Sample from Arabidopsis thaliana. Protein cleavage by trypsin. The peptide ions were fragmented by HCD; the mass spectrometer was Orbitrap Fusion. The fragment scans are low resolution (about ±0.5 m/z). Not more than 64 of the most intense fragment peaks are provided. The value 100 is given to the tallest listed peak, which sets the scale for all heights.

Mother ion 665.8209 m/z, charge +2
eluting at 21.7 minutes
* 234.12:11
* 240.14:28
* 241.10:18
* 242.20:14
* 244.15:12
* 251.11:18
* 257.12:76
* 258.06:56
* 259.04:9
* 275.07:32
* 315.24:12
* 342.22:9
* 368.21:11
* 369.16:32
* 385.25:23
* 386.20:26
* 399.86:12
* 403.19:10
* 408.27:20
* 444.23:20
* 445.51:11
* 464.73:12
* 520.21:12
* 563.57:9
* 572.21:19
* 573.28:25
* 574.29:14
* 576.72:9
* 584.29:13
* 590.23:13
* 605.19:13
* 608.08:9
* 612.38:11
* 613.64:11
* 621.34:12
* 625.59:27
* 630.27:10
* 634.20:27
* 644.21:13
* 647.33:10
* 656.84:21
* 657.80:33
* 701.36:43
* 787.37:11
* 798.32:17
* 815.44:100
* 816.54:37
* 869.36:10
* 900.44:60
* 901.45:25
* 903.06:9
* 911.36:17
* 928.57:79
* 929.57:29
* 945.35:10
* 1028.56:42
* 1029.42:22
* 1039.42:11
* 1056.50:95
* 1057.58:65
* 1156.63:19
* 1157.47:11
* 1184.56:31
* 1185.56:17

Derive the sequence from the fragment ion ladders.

The precursor is at m/z 665.8209, its charge is 2+, and its neutral mass is 1329.627 Da.

Start at 19.018 (water plus a proton) and follow the y series from the C-terminus:
y2 275.07: +256.05 = a gap consistent with K/Q + K/Q
y3 403.19: +128.12 = K/Q
y5 630.27: +227.08 = possibly A + R, or K/Q + V, or L/I + N
Mass difference, last y ion to MH+: 700.36 = a stretch of undetermined residues

b fragments, read from the N-terminus, starting with one proton (1.007):
b2 244.15: +243.14 = possibly D + K/Q, or E + N, or G + W, or R + S
b3 315.24: +71.09 = A
b4 444.23: +128.99 = E
b5 573.28: +129.05 = E
b6 701.36: +128.08 = K/Q
b7 815.44: +114.08 = N
b8 928.57: +113.13 = L/I
b9 1056.50: +127.93 = K/Q
b10 1184.56: +128.06 = K/Q
Last b ion to MH+ minus water: 128.06 = K/Q

Sequence with mass gaps: (243.14 Da)AEE(K/Q)NL(K/Q)(K/Q)(K/Q). L = Leu or Ile.

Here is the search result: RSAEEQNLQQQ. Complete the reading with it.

243.14: RS, 243.133 by calculation
Total: 1329.627 Da calculated, 1329.627 Da from the precursor.

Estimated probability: 0.99
Assigned peaks: 244.15 [b2+], 257.12 [y2-H2O+], 275.07 [y2+], 315.24 [b3+], 385.25 [y3-H2O+], 386.20 [y3-NH3+], 403.19 [y3+], 444.23 [b4+], 573.28 [b5+], 630.27 [y5+], 656.84 [precursor-H2O++], 657.80 [precursor-NH3++], 701.36 [b6+], 787.37 [a7+], 798.32 [b7-NH3+], 815.44 [b7+], 816.54 [b7+ iso1], 911.36 [b8-NH3+], 928.57 [b8+], 929.57 [b8+ iso1], 1039.42 [b9-NH3+], 1056.50 [b9+], 1057.58 [b9+ iso1], 1156.63 [a10+ or y10-H2O+], 1184.56 [b10+], 1185.56 [b10+ iso1]